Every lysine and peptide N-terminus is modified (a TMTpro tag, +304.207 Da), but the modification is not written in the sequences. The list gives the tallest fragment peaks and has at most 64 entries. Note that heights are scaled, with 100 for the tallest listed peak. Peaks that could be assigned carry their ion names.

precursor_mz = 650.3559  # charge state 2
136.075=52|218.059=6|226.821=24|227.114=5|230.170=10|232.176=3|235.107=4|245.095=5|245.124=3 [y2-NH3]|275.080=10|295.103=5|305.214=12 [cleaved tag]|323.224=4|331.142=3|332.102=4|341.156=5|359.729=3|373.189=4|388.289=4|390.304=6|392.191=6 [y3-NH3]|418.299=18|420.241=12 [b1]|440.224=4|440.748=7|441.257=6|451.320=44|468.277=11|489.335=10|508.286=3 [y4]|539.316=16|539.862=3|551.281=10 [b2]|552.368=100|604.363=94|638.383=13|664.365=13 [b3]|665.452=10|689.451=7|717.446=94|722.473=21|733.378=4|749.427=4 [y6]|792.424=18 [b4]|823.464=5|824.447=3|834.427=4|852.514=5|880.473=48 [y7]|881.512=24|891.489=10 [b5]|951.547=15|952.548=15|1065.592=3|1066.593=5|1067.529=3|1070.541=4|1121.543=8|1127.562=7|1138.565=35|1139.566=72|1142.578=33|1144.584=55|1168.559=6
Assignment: DMIQVFSR - 0.90
Explained intensity: 13%; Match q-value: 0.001; Taxon: Bdellovibrio bacteriovorus; Stretches of unproven order: F6-R8
Further peaks fit a co-eluting peptide: YAVGQGPM(ox)WVVVNAH/3 at m/z 650.01, with 227.114 [y2], 341.156 [y3], 440.224 [y4], 539.316 [b2], 638.383 [b3], 823.464 [b5]

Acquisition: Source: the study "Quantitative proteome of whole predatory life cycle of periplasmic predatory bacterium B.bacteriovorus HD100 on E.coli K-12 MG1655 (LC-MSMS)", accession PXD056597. The sample was obtained from Bdellovibrio bacteriovorus HD100. Conditions of this sample: strain: HD100 and K-12 MG1655; material: cell pellet; genotype: wild type; medium: Ca/HEPES buffer. Peptides were produced with trypsin as the protease. Analysis was carried out on Orbitrap Fusion Lumos.